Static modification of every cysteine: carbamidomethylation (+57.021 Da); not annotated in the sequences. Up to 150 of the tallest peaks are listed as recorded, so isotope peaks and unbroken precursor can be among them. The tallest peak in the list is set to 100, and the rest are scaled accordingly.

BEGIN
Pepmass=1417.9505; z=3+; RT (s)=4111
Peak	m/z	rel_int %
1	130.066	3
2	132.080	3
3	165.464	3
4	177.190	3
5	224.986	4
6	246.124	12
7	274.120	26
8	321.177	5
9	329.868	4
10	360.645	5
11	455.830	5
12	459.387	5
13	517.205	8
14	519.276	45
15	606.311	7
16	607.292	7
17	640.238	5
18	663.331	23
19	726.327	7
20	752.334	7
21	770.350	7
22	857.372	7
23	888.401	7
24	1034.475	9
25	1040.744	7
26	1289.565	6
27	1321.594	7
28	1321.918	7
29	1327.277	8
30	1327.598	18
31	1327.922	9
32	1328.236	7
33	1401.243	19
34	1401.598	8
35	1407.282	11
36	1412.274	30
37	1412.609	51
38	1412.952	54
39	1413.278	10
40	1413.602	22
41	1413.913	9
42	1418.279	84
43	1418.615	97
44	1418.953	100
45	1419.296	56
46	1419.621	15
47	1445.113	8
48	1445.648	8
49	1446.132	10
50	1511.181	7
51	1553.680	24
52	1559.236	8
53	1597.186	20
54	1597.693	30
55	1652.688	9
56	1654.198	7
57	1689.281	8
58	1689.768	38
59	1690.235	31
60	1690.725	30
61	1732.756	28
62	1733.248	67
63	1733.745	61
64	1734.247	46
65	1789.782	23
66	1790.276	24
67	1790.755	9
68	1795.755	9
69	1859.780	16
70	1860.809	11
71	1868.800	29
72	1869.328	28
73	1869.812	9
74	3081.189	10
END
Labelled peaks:
246.124  a2
274.120  b2
321.177  y3
517.205  b4
519.276  y5
606.311  y6
663.331  y7
770.350  b7-H2O
857.372  b8-H2O
888.401  y9-NH3
1034.475  y10
1412.274  precursor-NH3+++
1412.609  precursor-NH3+++ isotope
1412.952  precursor-NH3+++ 2nd isotope
1413.278  precursor-NH3+++ 3rd isotope
1732.756  y32++
1733.248  y32++ isotope
1733.745  y32++ 2nd isotope
1734.247  y32++ 3rd isotope
1860.809  b18-H2O
Rank 1: SWNEGTLSGQSSESGIEEELHHESGQYQMEQNGSPTSSK
Conf.: fairly confident
Precursor error: +2.1 ppm; Share of listed intensity explained: 35%; Protein's organism: Homo sapiens; Stretches of unproven order: S1-W2, N3-E4, G5-L7, S8-M29, E30-N32, P35-T36, S37-K39

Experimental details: This sample is of Homo sapiens origin. Protease: trypsin. Dissociation method: HCD.